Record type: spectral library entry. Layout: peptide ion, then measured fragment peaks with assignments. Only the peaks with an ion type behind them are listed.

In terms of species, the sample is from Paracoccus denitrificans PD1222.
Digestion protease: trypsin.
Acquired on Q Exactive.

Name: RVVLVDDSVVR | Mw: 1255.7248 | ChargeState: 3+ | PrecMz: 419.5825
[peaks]
#1 88.040|188 (imm. D)
#2 112.088|37 (imm. R-NH3)
#3 158.092|46 (y1-NH3)
#4 175.119|612 (y1)
#5 256.175|39 (b2)
#6 257.161|151 (y2-NH3)
#7 274.188|304 (y2)
#8 327.250|58 (a3)
#9 355.244|409 (b3)
#10 373.256|181 (y3)
#11 440.335|319 (a4)
#12 460.288|422 (y4)
#13 468.330|999 (b4)
#14 539.404|116 (a5)
#15 567.397|164 (b5)
#16 575.315|301 (y5)
#17 672.332|51 (y6-H2O)
#18 690.343|520 (y6)
Estimated confidence: near certain

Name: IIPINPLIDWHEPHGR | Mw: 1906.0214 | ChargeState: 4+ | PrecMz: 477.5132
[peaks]
#1 158.094|34 (y1-NH3)
#2 159.092|141 (imm. W)
#3 175.120|225 (y1)
#4 183.150|999 (IP-CO internal)
#5 199.181|752 (a2)
#6 211.144|481 (IP internal)
#7 212.102|38 (NP internal)
#8 227.175|183 (b2)
#9 232.140|105 (y2)
#10 267.108|34 (HE internal)
#11 324.147|107 (WH internal)
#12 325.187|559 (PIN internal)
#13 366.680|119 (y6 2+)
#14 422.240|130 (PINP internal)
#15 439.257|112 (PLID internal)
#16 459.720|164 (y7 2+)
#17 466.253|806 (y4)
#18 517.233|110 (y8 2+)
#19 535.325|35 (PINPL internal)
#20 559.297|60 (b14 3+)
#21 560.959|53 (y14 3+)
#22 573.778|121 (y9 2+)
#23 577.286|48 (y5-H2O)
#24 595.292|284 (y5)
#25 678.846|240 (y11 2+)
#26 727.358|47 (y12-NH3 2+)
#27 732.352|225 (y6)
#28 735.867|153 (y12 2+)
#29 918.426|191 (y7)
#30 1033.464|192 (y8)
#31 1146.548|130 (y9)
Estimated confidence: near certain

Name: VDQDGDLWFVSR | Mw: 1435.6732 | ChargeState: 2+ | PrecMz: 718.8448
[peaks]
#1 101.072|999 (imm. Q)
#2 120.081|650 (imm. F)
#3 175.119|705 (y1)
#4 187.108|504 (a2)
#5 215.103|374 (b2)
#6 262.151|753 (y2)
#7 343.159|98 (b3)
#8 361.215|472 (y3)
#9 508.289|813 (y4)
#10 602.792|140 (y10-H2O 2+)
#11 694.365|814 (y5)
#12 807.447|529 (y6)
#13 922.473|135 (y7)
#14 979.507|552 (y8)
#15 1094.529|864 (y9)
#16 1205.560|231 (y10-NH3)
#17 1222.578|310 (y10)
#18 1337.614|240 (y11)
Estimated confidence: near certain